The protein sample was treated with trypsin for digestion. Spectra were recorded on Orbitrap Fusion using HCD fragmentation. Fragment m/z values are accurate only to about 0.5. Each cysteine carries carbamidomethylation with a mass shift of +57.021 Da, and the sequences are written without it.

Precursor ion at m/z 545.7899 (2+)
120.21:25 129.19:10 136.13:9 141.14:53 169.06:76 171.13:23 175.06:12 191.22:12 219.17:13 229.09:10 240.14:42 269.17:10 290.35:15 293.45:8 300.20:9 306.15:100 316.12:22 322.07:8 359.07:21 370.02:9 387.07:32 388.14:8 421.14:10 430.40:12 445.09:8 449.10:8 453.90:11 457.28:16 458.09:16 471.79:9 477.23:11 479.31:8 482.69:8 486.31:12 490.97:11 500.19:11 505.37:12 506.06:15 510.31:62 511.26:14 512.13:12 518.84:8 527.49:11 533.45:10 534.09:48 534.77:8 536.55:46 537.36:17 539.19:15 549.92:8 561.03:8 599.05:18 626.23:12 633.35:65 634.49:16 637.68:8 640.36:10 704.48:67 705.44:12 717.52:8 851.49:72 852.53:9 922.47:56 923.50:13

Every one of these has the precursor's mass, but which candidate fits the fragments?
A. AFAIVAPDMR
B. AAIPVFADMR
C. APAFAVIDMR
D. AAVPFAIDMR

C, sequence APAFAVIDMR.

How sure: very strong, 99%
Labelled peaks: imm F 120.21, a(2) 141.14, b(2) 169.06, y(1) 175.06, b(3) 240.14, y(2) 306.15, b(4) 387.07, b(4) isotope 388.14, y(3) 421.14, y(9)^2 510.31, y(4) 534.09, parent-H2O^2 536.55, b(6)-H2O 539.19, y(5) 633.35, y(5) isotope 634.49, y(6) 704.48, y(6) isotope 705.44, y(7) 851.49, y(7) isotope 852.53, y(8) 922.47, y(8) isotope 923.50